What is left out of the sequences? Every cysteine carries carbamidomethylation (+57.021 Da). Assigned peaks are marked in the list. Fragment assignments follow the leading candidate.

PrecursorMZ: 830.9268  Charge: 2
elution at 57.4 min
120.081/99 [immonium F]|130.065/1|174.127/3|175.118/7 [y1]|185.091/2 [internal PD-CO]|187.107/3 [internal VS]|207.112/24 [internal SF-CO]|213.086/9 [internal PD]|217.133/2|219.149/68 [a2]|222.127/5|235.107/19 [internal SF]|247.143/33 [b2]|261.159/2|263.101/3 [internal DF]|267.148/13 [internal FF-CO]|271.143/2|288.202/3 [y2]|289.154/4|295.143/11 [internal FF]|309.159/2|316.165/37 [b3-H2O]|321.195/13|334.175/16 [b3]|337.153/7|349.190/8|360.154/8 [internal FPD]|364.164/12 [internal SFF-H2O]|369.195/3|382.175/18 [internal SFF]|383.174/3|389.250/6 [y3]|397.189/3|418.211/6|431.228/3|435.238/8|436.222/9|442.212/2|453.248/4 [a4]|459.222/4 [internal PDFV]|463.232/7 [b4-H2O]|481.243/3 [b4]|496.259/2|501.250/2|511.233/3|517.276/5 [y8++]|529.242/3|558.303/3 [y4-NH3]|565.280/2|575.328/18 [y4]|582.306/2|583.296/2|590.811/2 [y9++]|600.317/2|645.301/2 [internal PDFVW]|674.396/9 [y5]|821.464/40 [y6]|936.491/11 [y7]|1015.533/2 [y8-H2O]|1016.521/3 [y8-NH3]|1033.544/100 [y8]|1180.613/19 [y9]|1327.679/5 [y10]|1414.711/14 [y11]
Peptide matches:
* FVSFFPDFVWTLR 0.99
PTMs: none
Formula: C85H113N17O18
Explained intensity: 86%
Bonds covered: 11 of 12
Residues the ladder does not order: F1-V2

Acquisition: The analysed material came from Homo sapiens. Peptides were fragmented with HCD.